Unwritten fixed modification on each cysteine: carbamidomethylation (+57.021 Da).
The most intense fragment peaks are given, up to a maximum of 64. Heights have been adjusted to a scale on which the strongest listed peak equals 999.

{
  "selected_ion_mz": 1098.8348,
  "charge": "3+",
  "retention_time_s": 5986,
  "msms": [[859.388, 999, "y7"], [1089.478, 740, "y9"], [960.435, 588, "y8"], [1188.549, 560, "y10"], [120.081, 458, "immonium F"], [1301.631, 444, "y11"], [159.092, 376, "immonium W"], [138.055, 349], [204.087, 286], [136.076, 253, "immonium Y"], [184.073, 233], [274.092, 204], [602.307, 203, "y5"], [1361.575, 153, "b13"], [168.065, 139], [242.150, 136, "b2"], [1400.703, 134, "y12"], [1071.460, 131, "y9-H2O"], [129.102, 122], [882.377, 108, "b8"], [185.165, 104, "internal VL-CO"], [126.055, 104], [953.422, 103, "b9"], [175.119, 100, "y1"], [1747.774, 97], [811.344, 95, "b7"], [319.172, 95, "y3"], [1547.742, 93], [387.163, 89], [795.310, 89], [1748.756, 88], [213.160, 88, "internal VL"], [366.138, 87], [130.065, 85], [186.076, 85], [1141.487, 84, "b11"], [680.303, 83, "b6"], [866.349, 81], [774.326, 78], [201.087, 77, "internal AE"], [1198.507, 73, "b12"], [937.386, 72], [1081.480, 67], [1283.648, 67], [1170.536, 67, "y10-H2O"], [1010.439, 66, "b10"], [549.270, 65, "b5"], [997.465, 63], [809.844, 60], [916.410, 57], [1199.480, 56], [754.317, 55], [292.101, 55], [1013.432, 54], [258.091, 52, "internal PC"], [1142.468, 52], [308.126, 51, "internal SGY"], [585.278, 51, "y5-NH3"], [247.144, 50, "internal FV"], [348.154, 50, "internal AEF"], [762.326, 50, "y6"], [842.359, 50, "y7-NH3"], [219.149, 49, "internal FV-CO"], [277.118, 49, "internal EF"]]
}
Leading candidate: IQSGYMMAAGMGYWAEFVLVETPCPWGSR
Assignment confidence: 0.99
Lower-ranked matches: none
Modifications: only the fixed ones; Molecular formula: C149H216N36O41S4; Precursor error: +0.6 ppm; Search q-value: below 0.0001; Source protein: Cystatin fetuin-A-type domain-containing protein (ahsg1, A0A8P4FWC9)

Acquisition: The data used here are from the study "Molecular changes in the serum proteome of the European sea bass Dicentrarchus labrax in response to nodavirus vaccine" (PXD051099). Organism of origin: Dicentrarchus labrax. Sample details: material: blood serum. For digestion, trypsin was used. MS instrument: Orbitrap Exploris 480.